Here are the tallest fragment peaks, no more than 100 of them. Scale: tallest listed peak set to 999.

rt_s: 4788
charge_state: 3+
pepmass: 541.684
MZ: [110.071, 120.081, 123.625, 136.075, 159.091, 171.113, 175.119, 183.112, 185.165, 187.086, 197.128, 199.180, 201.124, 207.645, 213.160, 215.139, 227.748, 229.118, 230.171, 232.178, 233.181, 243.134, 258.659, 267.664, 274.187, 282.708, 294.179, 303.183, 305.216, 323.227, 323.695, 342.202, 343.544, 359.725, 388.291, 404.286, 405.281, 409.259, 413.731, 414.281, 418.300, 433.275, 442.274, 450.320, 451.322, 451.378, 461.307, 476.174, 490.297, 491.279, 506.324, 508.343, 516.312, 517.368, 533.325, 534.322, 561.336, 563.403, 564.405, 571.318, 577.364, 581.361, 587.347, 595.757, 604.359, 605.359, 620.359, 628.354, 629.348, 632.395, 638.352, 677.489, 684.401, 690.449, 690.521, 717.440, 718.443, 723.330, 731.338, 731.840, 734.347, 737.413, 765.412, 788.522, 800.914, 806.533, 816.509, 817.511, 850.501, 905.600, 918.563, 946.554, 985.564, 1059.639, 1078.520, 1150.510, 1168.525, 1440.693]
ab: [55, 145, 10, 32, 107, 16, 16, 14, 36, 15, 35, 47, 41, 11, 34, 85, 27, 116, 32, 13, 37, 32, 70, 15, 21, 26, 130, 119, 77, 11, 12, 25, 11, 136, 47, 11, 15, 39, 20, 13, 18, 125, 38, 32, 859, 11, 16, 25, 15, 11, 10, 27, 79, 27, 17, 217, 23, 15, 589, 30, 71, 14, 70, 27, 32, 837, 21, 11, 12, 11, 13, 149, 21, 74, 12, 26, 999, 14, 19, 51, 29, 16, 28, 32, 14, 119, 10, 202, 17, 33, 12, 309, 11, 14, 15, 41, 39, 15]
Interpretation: (+304.21)-QTALVELLK(+304.21)
Estimated probability: 99%
Chemical formula: C62[13C]14H133N13[15N]4O20 | Explained intensity: 72% | Bond coverage: 8 of 8 | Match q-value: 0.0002 | Order taken from the database: none
Annotated peaks: y1 (451.32), y2 (564.41), y2^2 (282.71), y3 (677.49), y4 (806.53), y5 (905.60), b1 (433.28), b2 (534.32), b3 (605.36), b4 (718.44), b5 (817.51), b6 (946.55), b7 (1059.64), y4-H2O (788.52), b2-H2O (516.31), b3-H2O (587.35), a1 (405.28), a2 (506.32), a3 (577.36), a4 (690.45), a6 (918.56), internal LV-CO (185.17), internal VE-CO (201.12), internal LV (213.16), internal EL-CO (215.14), internal VE (229.12), internal EL (243.13), internal LVE (342.20), whole tag (305.22)

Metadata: Species sampled: Homo sapiens. Conditions of this sample: material: cells. Proteolytic enzyme: trypsin. Which fragmentation method? HCD.